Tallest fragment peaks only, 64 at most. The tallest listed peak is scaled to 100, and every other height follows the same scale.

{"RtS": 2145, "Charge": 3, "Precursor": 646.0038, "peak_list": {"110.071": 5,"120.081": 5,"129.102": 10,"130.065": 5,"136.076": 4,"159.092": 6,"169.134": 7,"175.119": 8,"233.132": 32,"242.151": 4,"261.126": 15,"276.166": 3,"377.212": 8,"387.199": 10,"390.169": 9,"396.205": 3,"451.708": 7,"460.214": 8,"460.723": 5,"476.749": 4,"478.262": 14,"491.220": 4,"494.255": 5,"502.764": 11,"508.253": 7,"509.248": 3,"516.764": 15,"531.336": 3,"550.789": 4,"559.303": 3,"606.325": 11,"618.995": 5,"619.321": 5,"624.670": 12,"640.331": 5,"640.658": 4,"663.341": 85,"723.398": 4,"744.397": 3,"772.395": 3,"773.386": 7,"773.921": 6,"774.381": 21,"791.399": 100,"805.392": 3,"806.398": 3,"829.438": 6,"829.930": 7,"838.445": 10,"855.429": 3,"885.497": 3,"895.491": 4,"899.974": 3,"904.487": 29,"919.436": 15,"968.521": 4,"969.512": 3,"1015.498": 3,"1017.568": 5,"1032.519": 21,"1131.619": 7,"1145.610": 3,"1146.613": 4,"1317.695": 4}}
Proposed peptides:
* M(ox)LETKWNLLQGQTTTR: high, 99%
Mods: oxidation on M1; Chemical formula: C83H138N24O27S; Error: +0.6 ppm; Bonds covered: 14 of 15; Precursor neutral mass: 1934.990 Da
Identified fragments: [(791.40, "y7"), (663.34, "y6"), (233.13, "a2"), (904.49, "y8"), (1032.52, "b8"), (774.38, "y7-NH3"), (919.44, "b7"), (516.76, "b8 2+"), (261.13, "b2"), (478.26, "y4"), (624.67, "p-CH4SO 3+"), (606.33, "y5"), (838.45, "y14 2+"), (387.20, "y7-H2O 2+"), (390.17, "b3"), (377.21, "y3"), (175.12, "y1"), (508.25, "b8-NH3 2+"), (451.71, "b7-NH3 2+"), (829.93, "y14-NH3 2+"), (773.39, "y7-H2O"), (1131.62, "y10"), (159.09, "imm W"), (773.92, "y13 2+"), (829.44, "y14-H2O 2+"), (1017.57, "y9"), (640.33, "p-NH3 3+"), (1317.70, "y11"), (723.40, "y12 2+"), (491.22, "b4"), (1146.61, "b9 isotope"), (968.52, "b8-CH4SO"), (242.15, "int(LQ)"), (276.17, "y2"), (1145.61, "b9"), (1015.50, "b8-NH3"), (396.21, "y7 2+"), (806.40, "b6 isotope"), (805.39, "b6")]

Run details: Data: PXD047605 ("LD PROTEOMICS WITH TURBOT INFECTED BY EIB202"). Sample origin: Scophthalmus maximus. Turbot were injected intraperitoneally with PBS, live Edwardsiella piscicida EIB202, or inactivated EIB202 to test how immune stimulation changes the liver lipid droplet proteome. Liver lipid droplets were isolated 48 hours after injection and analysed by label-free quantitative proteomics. Recorded for this sample: material: liver lipid droplets; time: 48 hours post-injection; treatment: PBS injection (control). Protease: trypsin. The peptide ions were fragmented by HCD; the mass spectrometer was Q Exactive HF.